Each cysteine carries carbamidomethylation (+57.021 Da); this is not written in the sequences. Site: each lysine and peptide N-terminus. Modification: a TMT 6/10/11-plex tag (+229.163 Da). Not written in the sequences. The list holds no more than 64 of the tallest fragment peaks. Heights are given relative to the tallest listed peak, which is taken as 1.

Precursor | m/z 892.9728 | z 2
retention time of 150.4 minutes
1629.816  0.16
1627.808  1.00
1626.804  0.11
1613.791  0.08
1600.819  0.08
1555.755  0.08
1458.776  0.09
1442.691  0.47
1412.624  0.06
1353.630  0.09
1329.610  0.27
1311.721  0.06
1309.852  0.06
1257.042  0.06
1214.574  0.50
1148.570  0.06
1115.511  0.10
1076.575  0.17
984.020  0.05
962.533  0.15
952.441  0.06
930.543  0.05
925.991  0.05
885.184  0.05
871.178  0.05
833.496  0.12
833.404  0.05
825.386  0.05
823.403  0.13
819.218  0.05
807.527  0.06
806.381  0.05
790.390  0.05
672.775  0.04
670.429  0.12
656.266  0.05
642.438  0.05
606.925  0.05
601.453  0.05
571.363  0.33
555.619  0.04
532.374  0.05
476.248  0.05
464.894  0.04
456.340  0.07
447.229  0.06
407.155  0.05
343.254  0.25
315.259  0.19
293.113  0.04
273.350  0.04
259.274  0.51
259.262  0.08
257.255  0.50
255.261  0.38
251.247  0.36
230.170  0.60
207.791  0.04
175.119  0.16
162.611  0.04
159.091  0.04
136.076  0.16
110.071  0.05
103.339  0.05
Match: IIDVYENVYSGQR [99%]
Mods: only the fixed ones
Formula: C77[13C]4H126N19[15N]O25
Precursor error: +0.2 ppm
Explained intensity: 45%
Protein match: non-specific serine/threonine protein kinase (MGAL_10B001081, A0A8B6HD03)
Protein positions: 79-91
Residues the ladder does not order: V8-Y9, S10-Q12
Peak identities:
1629.816  0.16 [unknown]
1627.808  1.00 [unknown]
1626.804  0.11 [unknown]
1613.791  0.08 [unknown]
1600.819  0.08 [unknown]
1555.755  0.08 [unknown]
1458.776  0.09 [unknown]
1442.691  0.47 [y12]
1412.624  0.06 [unknown]
1353.630  0.09 [unknown]
1329.610  0.27 [y11]
1311.721  0.06 [unknown]
1309.852  0.06 [unknown]
1257.042  0.06 [unknown]
1214.574  0.50 [y10]
1148.570  0.06 [unknown]
1115.511  0.10 [y9]
1076.575  0.17 [b7]
984.020  0.05 [unknown]
962.533  0.15 [b6]
952.441  0.06 [y8]
930.543  0.05 [unknown]
925.991  0.05 [unknown]
885.184  0.05 [unknown]
871.178  0.05 [unknown]
833.496  0.12 [b5]
833.404  0.05 [unknown]
825.386  0.05 [unknown]
823.403  0.13 [y7]
819.218  0.05 [unknown]
807.527  0.06 [unknown]
806.381  0.05 [y7-NH3]
790.390  0.05 [unknown]
672.775  0.04 [unknown]
670.429  0.12 [b4]
656.266  0.05 [unknown]
642.438  0.05 [a4]
606.925  0.05 [unknown]
601.453  0.05 [unknown]
571.363  0.33 [b3]
555.619  0.04 [unknown]
532.374  0.05 [unknown]
476.248  0.05 [unknown]
464.894  0.04 [unknown]
456.340  0.07 [b2]
447.229  0.06 [y4]
407.155  0.05 [internal-YEN]
343.254  0.25 [b1]
315.259  0.19 [a1]
293.113  0.04 [unknown]
273.350  0.04 [unknown]
259.274  0.51 [unknown]
259.262  0.08 [unknown]
257.255  0.50 [unknown]
255.261  0.38 [unknown]
251.247  0.36 [unknown]
230.170  0.60 [intact tag]
207.791  0.04 [unknown]
175.119  0.16 [y1]
162.611  0.04 [unknown]
159.091  0.04 [unknown]
136.076  0.16 [immonium Y]
110.071  0.05 [unknown]
103.339  0.05 [unknown]

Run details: This one is from Mytilus galloprovincialis. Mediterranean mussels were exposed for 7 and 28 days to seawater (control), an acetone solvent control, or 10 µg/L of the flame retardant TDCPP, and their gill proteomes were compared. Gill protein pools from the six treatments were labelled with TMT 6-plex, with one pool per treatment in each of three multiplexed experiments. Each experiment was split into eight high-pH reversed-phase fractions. Sample conditions: run type: fraction series; material: gills; mixed conditions: control, solvent control (acetone) and TDCPP 10 µg/L at 7 and 28 days; extract: high pH reversed-phase peptide fraction; fraction: fraction 4. Proteolysis was carried out with trypsin. Which instrument? LTQ Orbitrap Elite.